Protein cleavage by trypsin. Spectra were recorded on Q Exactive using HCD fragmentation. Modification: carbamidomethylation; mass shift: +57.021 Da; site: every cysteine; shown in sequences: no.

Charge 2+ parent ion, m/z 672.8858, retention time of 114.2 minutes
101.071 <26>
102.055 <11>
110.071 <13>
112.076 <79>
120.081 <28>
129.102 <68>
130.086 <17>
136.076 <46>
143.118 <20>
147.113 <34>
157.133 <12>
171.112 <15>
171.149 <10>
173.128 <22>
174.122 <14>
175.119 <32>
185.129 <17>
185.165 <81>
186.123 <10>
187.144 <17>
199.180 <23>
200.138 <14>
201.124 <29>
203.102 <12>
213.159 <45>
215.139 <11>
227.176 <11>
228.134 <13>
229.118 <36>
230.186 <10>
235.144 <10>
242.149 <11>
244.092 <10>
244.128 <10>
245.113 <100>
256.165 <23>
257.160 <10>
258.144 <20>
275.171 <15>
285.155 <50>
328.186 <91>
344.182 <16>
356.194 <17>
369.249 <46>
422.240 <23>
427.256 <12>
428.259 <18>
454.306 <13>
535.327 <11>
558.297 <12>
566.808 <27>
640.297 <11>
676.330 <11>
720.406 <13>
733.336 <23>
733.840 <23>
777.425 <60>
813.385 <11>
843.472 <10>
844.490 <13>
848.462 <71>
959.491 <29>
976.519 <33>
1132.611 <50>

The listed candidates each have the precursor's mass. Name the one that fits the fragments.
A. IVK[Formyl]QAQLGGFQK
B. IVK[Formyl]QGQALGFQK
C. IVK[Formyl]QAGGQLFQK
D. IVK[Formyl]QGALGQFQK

Pick C, IVK[Formyl]QAGGQLFQK. b and y ions matched in the spectrum: 10 for A, 9 for B, 12 for C and 10 for D.

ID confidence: fairly high, 90%
Peak identities:
imm. Q	101.071
imm. F	120.081
y1-H2O	129.102
y1-NH3	130.086
y1	147.113
a2	185.165
b2	213.159
y2-H2O	257.160
y2-NH3	258.144
y2	275.171
internal K[Formyl]QA	356.194
b3	369.249
y3	422.240
y4	535.327
y10-NH3++	558.297
y10++	566.808
y6	720.406
y7	777.425
y8	848.462
y9-NH3	959.491
y9	976.519
y10	1132.611